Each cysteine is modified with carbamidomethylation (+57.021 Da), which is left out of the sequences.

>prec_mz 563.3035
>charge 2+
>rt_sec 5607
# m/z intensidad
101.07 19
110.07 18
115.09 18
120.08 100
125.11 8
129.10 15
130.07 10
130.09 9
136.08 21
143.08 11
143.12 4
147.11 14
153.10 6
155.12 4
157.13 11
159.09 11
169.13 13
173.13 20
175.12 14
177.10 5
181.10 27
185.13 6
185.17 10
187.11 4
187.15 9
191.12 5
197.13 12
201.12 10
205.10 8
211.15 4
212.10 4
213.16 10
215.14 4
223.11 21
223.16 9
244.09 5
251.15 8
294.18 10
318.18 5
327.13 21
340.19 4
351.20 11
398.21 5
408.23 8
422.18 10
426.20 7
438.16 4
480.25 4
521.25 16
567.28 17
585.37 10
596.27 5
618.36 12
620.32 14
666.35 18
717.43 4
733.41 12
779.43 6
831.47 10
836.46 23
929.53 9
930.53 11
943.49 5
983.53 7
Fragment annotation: 115.09 = a2+ | 120.08 = imm. F | 129.10 = y1-H2O+ | 130.09 = y1-NH3+ | 143.08 = b2+ | 147.11 = y1+ | 294.18 = y2+ | 318.18 = int FGL | 351.20 = y3+ | 480.25 = y4+ | 567.28 = y5+ | 666.35 = y6+ | 779.43 = y7+ | 836.46 = y8+ | 983.53 = y9+
Shortlist: {"AAFGLVSEGFK": "secure, 99%"}
Chemical formula: C53H80N12O15
Calculated mass: 1124.5866 Da
Mass error: +5.2 ppm
Cleavages seen: 9 of 10
From protein: Succinate dehydrogenase [ubiquinone] flavoprotein subunit, mitochondrial (SDH12, Q5A1E8)
Species: Candida albicans
Precursor neutral mass: 1124.592 Da
Order not fixed by the main ion series: none

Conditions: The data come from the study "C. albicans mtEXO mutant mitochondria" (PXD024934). The specimen is from Candida albicans. Sample conditions: material: isolated mitochondria; extract: FASP trypsin digest. Digestion enzyme: trypsin. These are HCD spectra acquired on LTQ Orbitrap Elite.